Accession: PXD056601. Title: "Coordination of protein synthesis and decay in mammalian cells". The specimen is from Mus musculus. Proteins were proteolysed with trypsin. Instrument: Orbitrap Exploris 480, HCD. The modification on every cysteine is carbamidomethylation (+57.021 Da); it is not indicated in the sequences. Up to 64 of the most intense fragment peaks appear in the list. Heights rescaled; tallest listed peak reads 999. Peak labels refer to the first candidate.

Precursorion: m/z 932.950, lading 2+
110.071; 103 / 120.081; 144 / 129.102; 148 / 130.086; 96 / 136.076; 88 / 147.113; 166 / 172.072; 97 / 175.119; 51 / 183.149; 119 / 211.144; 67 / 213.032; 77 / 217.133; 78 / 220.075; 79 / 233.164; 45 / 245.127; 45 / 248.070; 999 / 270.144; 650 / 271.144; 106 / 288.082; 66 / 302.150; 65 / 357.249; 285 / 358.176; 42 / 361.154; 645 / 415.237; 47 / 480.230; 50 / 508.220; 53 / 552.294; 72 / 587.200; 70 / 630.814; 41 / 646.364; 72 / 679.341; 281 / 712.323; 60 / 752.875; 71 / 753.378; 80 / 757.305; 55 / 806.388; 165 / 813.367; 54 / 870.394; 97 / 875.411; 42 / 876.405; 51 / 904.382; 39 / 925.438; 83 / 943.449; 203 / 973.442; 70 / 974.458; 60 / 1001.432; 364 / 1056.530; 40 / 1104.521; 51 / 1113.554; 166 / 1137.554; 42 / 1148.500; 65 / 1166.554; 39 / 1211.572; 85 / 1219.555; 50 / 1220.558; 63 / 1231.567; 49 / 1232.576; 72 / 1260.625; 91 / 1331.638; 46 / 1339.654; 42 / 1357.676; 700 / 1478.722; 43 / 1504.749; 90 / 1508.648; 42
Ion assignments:
y1	147.113
y3	357.249
y6	646.364
y7	806.388
y8	943.449
y9	1056.530
y10	1113.554
y11	1260.625
y11^2+	630.814
y12	1357.676
y12^2+	679.341
y13	1504.749
y13^2+	752.875
b2	248.070
b3	361.154
b4	508.220
b13	1508.648
y1-18	129.102
y1-17	130.086
y8-18	925.438
y12-18	1339.654
a2	220.075
a4	480.230
int PI-28	183.149
int PI	211.144
int FP-28	217.133
int FP	245.127
int PFG	302.150
int PFGL	415.237
int PFGLH	552.294
int PFGLHC	712.323
H immonium	110.071
F immonium	120.081
y13^2+ M+1	753.378
Likeliest peptide: SCLFPFGLHCTGMPIK [almost certain, 99%]
Modifications: only the fixed ones | Share of listed intensity explained: 67% | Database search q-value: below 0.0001 | Protein match: Leucine--tRNA ligase, cytoplasmic (Lars1, Q8BMJ2) | Organism: Mus musculus | Observed mass: 1863.885 Da | Order taken from the database: S1-C2, T11-M13, P14-I15